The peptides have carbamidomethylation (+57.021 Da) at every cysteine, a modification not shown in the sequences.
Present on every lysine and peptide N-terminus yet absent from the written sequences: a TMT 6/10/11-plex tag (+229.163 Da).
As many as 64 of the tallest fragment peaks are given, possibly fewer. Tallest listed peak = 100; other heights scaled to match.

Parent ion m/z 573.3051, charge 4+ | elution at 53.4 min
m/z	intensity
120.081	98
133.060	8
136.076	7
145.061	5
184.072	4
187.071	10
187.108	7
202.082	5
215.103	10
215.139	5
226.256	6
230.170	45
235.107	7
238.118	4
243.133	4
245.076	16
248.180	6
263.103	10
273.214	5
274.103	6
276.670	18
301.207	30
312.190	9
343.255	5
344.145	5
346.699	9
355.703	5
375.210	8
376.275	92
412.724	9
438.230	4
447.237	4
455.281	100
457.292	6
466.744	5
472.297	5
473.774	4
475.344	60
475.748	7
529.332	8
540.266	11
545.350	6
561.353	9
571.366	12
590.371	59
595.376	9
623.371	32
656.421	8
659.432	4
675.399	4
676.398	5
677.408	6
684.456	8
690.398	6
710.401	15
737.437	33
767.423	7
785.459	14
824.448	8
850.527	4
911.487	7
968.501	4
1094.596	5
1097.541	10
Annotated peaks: 376.28 is y1; 475.34 is y2; 590.37 is y3; 737.44 is y4; 850.53 is y5; 1094.60 is y7; 301.21 is b1; 455.28 is b3; 623.37 is b5; 710.40 is b6; 767.42 is b7; 824.45 is b8; 968.50 is b10; 1097.54 is b11; 273.21 is a1; 595.38 is a5; 145.06 is int SG; 184.07 is int SGG-H2O; 187.07 is int GE; 187.11 is int VD-CO; 202.08 is int SGG; 215.10 is int VD; 215.14 is int EL-CO; 235.11 is int FD-CO; 243.13 is int EL; 245.08 is int DE; 263.10 is int FD; 274.10 is int SGE; 344.15 is int EVD; 120.08 is Imm-F; 230.17 is cleaved tag
Sequence: APGPASGGSGEVDELFDVK [very high]
Modifications: only the fixed ones; Formula: C95[13C]8H162N22[15N]2O34; Precursor mass error: +0.8 ppm; Bond coverage: 14 of 18; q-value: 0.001; Protein: Coatomer subunit epsilon (COPE, O14579); Neutral mass: 2289.191 Da; Cleavage: one end was not made by the enzyme; Residues whose order the peaks leave open: P2-G3, P4-A5, S9-G10, D13-E14

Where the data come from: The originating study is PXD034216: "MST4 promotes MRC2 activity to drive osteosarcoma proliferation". The sample material stems from Homo sapiens. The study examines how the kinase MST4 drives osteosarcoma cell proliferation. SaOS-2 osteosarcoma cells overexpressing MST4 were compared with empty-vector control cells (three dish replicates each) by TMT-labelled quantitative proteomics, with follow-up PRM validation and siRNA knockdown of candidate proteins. Sample details: strain: SaOS-2; material: osteosarcoma cells; tmt mix: MST4 overexpression and empty vector control, three replicates each. The enzyme used for digestion was trypsin. Acquired on Orbitrap Fusion with HCD.